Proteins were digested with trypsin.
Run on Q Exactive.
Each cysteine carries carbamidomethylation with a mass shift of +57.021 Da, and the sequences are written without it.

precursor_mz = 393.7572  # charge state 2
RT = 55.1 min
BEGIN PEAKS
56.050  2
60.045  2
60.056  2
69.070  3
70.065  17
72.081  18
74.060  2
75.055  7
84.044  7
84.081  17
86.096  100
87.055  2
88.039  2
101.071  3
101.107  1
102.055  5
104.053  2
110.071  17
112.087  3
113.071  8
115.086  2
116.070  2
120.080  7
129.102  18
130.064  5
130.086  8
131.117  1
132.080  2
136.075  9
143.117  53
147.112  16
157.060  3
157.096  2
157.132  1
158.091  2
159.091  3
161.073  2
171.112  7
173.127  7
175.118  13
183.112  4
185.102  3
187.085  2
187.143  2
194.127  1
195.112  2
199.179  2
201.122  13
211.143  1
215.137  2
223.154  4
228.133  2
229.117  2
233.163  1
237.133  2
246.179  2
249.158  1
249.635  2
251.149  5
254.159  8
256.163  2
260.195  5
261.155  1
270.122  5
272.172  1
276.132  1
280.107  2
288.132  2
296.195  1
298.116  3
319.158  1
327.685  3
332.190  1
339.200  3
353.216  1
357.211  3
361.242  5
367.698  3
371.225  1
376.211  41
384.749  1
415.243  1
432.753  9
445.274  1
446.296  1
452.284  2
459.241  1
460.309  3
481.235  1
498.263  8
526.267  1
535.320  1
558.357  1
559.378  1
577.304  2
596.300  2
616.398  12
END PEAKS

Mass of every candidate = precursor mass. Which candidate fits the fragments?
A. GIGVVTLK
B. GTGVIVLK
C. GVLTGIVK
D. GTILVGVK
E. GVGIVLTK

A.

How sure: 0.99
Fragment ions:
immonium V	72.08
immonium T	74.06
immonium K-NH3	84.08
immonium L/I	86.10
immonium K	101.11
y1-H2O	129.10
y1-NH3	130.09
a2	143.12
y1	147.11
b2	171.11
b3	228.13
internal-GVV	256.16
y2	260.20
internal-GVVT	357.21
y3	361.24
parent-H2O++	384.75
y4	460.31
y5	559.38
y6	616.40